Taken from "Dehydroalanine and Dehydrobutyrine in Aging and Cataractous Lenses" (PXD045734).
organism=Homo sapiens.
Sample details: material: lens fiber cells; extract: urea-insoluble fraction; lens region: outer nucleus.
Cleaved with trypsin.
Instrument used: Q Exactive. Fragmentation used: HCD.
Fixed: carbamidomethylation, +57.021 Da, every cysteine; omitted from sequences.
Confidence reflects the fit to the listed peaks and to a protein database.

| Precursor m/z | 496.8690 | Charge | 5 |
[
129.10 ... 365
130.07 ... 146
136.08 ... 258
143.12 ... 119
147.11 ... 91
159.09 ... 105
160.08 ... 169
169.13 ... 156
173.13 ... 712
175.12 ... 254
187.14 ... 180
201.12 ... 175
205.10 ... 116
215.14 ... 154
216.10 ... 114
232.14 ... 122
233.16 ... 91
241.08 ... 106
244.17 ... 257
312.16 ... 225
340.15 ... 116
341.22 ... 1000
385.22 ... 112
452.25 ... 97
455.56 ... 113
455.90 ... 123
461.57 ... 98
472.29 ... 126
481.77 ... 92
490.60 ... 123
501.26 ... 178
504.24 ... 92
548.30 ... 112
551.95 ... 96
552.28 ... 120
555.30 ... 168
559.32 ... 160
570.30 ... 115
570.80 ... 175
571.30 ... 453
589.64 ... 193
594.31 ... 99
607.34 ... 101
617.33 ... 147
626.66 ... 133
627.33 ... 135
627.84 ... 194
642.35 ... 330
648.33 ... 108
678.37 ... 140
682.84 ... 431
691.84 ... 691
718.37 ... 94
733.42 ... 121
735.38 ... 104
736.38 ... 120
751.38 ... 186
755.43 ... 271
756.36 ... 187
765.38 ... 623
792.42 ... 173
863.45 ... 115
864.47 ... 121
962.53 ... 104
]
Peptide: LRDKQW(+31.99)HLEGSFPVLATEPPK
Conf.: 0.80
Neutral mass: 2479.309 Da
Fragment annotation: {"y3": 341.22, "b11(2+)": 691.84, "b12(2+)": 765.38, "b11-H2O(2+)": 682.84, "y1-H2O": 129.10, "y6": 642.35, "y7": 755.43, "y2": 244.17, "b14(2+)": 863.45, "b3": 385.22, "b10(2+)": 648.33, "imm. W": 159.09, "b11(3+)": 461.57, "y4-H2O": 452.25, "y1": 147.11}